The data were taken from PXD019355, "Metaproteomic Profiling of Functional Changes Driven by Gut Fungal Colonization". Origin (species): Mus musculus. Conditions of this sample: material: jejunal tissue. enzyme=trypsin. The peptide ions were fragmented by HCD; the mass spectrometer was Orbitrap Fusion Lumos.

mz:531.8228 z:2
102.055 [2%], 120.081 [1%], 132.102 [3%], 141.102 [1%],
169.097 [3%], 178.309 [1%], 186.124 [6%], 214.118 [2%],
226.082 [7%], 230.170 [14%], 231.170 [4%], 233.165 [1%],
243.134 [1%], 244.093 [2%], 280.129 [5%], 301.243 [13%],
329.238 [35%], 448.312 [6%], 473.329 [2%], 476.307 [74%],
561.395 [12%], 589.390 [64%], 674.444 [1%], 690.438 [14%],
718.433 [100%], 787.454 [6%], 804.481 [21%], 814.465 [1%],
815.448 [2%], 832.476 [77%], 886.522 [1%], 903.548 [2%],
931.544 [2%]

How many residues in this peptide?
It has 7 residues.

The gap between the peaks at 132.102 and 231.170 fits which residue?
Here the gap is 99.068, a match for valine (V) with its residue mass of 99.068.

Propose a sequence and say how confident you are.
#1 [TMT6plex]-VFLENVI | 0.99

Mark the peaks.
102.055 immonium E, 120.081 immonium F, 132.102 y(1), 186.124 int(NV-CO), 214.118 int(NV), 226.082 int(EN-H2O), 230.170 cleaved tag, 231.170 y(2), 243.134 int(LE), 244.093 int(EN), 301.243 a(1), 329.238 b(1), 448.312 a(2), 476.307 b(2), 561.395 a(3), 589.390 b(3), 690.438 a(4), 718.433 b(4), 804.481 a(5), 814.465 b(5)-H2O, 815.448 b(5)-NH3, 832.476 b(5), 903.548 a(6), 931.544 b(6)

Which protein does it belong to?
Histone H4 (H4c1, P62806), residues 61 to 67; the same sequence is also encoded elsewhere (other genes: 2).

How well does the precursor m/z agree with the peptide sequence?
That is an error of -1.3 ppm, since the calculated m/z is 531.8235.

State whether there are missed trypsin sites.
No missed cleavages.